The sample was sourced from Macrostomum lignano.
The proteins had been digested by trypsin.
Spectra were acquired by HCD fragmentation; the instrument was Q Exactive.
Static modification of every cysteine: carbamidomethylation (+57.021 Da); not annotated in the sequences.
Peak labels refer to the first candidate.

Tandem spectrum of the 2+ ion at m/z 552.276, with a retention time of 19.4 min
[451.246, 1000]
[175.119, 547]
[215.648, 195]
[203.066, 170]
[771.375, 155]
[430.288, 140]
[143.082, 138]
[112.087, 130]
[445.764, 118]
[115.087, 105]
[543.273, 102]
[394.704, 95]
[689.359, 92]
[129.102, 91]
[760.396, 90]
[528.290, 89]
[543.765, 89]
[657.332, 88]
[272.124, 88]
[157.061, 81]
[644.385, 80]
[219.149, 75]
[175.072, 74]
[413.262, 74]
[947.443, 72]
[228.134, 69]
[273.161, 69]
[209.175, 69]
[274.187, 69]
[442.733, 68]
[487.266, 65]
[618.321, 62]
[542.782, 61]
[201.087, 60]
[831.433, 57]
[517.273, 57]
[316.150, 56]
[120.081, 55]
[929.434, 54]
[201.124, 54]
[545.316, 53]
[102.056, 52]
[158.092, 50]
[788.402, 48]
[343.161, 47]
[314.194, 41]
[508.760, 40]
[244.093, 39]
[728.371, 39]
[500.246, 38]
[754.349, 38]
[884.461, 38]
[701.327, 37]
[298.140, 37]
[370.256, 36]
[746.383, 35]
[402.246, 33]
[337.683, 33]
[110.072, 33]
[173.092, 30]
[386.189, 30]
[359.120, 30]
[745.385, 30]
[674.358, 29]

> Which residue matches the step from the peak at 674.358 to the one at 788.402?
Difference 114.044, in line with asparagine (N) (residue mass 114.043).

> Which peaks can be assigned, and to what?
175.119 = y1, 430.288 = y3, 545.316 = y4, 273.161 = y4++, 674.358 = y5, 337.683 = y5++, 788.402 = y6, 394.704 = y6++, 451.246 = y7++, 508.760 = y8++, 203.066 = b2, 316.150 = b3, 929.434 = b8, 158.092 = y1-NH3, 314.194 = y2-NH3, 413.262 = y3-NH3, 528.290 = y4-NH3, 657.332 = y5-NH3, 771.375 = y6-NH3, 386.189 = y6-NH3++, 884.461 = y7-NH3, 442.733 = y7-NH3++, 500.246 = y8-NH3++, 298.140 = b3-H2O, 175.072 = a2, 543.273 = precursor-H2O++, 543.765 = precursor-NH3++, 228.134 = internal LN, 244.093 = internal NE, 343.161 = internal DLN, 359.120 = internal NED, 102.056 = immonium E, 112.087 = immonium R-NH3

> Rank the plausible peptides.
SDLNEDVRR, confident, 99%

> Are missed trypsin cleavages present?
The missed-cleavage count is 1, with no cut after R8.